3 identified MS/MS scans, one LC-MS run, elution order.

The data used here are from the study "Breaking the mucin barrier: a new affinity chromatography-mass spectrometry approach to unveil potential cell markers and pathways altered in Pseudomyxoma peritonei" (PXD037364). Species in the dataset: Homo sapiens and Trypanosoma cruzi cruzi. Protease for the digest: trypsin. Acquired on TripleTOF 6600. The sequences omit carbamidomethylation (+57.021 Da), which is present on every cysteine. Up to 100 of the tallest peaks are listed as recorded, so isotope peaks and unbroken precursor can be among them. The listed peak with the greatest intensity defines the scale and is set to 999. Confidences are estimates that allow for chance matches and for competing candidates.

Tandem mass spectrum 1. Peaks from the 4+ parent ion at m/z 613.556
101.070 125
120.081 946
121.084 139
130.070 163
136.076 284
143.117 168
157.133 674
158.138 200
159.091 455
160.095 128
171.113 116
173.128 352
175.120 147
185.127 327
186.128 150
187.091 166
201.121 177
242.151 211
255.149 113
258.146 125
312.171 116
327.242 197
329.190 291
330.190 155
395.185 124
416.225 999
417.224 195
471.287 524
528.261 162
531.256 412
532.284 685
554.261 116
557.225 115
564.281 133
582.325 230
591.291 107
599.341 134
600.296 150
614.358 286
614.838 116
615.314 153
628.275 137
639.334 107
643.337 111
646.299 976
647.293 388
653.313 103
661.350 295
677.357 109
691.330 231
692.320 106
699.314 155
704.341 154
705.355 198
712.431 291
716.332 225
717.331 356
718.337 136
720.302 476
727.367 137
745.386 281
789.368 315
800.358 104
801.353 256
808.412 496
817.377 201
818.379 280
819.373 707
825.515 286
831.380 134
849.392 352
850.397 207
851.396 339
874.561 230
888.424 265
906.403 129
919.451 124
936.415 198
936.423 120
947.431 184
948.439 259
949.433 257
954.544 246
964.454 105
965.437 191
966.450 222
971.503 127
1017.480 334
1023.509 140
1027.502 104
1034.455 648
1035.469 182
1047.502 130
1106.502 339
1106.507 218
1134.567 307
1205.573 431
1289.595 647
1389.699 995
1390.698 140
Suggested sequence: ALGISPFHEHAEVVFTANDSGPR - 0.99
Protein match: Transthyretin (TTR, P02766)
Residues: 101-123
Neutral mass: 2450.195 Da
Peak annotations: imm. F (120.081), imm. F 13C (121.084), a2+ (157.133), a2+ 13C (158.138), y1+ (175.120), b2+ (185.127), b3+ (242.151), y2-NH3+ (255.149), int GIS (258.146), y3-NH3+ (312.171), y3+ (329.190), y4+ (416.225), y5+ (531.256), y6-NH3+ (628.275), y7-NH3+ (699.314), y7+ (716.332), y8-NH3+ (800.358), y8+ (817.377), y9-NH3+ (947.431), y17-NH3++ (948.439), y9+ (964.454)

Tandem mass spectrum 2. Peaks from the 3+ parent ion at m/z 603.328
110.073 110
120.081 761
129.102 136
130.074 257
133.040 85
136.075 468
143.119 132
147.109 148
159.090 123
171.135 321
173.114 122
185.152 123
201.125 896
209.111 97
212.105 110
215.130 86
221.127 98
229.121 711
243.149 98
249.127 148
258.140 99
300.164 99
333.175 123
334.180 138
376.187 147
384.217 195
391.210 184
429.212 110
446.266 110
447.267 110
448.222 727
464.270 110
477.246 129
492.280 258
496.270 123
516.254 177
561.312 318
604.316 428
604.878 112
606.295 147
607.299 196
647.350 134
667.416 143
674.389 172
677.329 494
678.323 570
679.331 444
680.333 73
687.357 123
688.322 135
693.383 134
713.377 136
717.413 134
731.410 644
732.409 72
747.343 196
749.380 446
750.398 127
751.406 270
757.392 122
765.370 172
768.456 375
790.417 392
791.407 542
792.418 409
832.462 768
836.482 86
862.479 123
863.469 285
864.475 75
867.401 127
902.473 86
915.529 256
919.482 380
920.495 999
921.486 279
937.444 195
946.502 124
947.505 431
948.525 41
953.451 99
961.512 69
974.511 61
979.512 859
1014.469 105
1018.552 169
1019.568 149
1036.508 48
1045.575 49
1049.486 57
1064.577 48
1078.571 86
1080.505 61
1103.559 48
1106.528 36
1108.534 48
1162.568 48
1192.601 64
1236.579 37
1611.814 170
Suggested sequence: VAHALAEGLGVIACIGEK - 0.90
Protein match: Triosephosphate isomerase (TPI1, P60174)
Residues: 114-131
Neutral mass: 1806.962 Da
Peak annotations: imm. H (110.073), y1-H2O+ (129.102), a2+ (143.119), y2-H2O+ (258.140), y3+ (333.175), y4+ (446.266), y5+ (606.295), y6+ (677.329), b8+ (749.380), y7+ (790.417), b9+ (862.479), b10+ (919.482), y9+ (946.502), b11+ (1018.552)

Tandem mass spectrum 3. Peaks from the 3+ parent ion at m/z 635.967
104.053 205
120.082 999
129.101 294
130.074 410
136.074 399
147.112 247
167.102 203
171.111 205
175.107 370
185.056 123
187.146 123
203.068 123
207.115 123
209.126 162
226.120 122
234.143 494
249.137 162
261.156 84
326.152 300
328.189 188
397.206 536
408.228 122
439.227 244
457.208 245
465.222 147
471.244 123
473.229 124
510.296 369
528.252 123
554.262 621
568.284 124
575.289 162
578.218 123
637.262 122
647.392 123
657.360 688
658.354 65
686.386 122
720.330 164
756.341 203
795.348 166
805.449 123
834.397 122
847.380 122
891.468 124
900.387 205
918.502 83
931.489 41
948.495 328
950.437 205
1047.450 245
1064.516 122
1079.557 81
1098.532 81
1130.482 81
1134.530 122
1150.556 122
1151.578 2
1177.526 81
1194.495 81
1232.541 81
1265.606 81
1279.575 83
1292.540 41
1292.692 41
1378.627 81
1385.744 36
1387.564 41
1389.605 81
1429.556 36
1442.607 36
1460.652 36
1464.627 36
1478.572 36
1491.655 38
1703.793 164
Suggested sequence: TTPPMLDSDGSFFLYSK - 0.99
Neutral mass: 1904.879 Da
Peak annotations: imm. M (104.053), imm. F (120.082), y1-H2O+ (129.101), imm. Y (136.074), y1+ (147.112), a2+ (175.107), int DS-H2O (185.056), int DS (203.068), y2+ (234.143), int PPM (326.152), b4+ (397.206), int FFL (408.228), int PMLD (457.208), y4+ (510.296), b5+ (528.252), int PPMLD (554.262), y5+ (657.360), y14-NH3++ (795.348), y7+ (891.468), y8+ (948.495), y10+ (1150.556), y12+ (1378.627), b14-H2O+ (1491.655), y15+ (1703.793)